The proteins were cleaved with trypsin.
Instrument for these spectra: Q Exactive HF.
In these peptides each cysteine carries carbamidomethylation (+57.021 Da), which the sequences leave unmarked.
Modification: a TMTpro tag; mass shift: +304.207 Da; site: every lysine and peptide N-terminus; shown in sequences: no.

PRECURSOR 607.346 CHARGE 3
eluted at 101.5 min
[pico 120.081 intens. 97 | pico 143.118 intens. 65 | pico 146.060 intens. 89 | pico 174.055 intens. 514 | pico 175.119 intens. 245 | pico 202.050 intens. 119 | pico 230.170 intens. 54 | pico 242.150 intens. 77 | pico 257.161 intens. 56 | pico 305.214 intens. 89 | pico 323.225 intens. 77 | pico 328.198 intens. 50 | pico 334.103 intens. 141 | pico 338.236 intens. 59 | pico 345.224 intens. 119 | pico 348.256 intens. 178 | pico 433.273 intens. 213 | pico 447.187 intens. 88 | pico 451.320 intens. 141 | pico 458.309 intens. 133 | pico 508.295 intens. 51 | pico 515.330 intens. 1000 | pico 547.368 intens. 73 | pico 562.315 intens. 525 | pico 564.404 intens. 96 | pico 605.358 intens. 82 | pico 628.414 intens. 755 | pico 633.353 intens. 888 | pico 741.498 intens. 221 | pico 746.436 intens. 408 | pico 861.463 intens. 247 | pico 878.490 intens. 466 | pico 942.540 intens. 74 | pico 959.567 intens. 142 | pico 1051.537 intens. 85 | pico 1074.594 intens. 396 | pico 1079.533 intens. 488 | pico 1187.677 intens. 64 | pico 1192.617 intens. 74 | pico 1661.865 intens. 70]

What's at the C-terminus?
Arginine, written R.

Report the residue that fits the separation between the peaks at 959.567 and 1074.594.
The step is 115.027; aspartate (D) has residue mass 115.027 and matches it.

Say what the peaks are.
ion	m/z
y(1)	175.119
int. GLA	242.150
y(2)-NH3	257.161
tag ion	305.214
y(3)-NH3	328.198
int. DW[Dioxidation]	334.103
y(3)	345.224
b(1)	433.273
int. IDW[Dioxidation]	447.187
y(4)	458.309
y(5)	515.330
b(2)	562.315
a(3)	605.358
y(6)	628.414
b(3)	633.353
y(7)	741.498
b(4)	746.436
b(5)	861.463
y(8)-NH3	942.540
y(8)	959.567
a(6)	1051.537
y(9)	1074.594
b(6)	1079.533
y(10)	1187.677
b(7)	1192.617

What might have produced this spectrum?
QEAIDW[Dioxidation]LLGLAVR (90%)

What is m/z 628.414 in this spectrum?
That's y(6) at m/z 628.414, in other words the last 6 residues (LGLAVR), charge 1+.

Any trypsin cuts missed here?
No missed cleavages.

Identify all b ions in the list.
b1, b2, b3, b4, b5, b6 and b7.

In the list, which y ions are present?
y1, y3, y4, y5, y6, y7, y8, y9 and y10.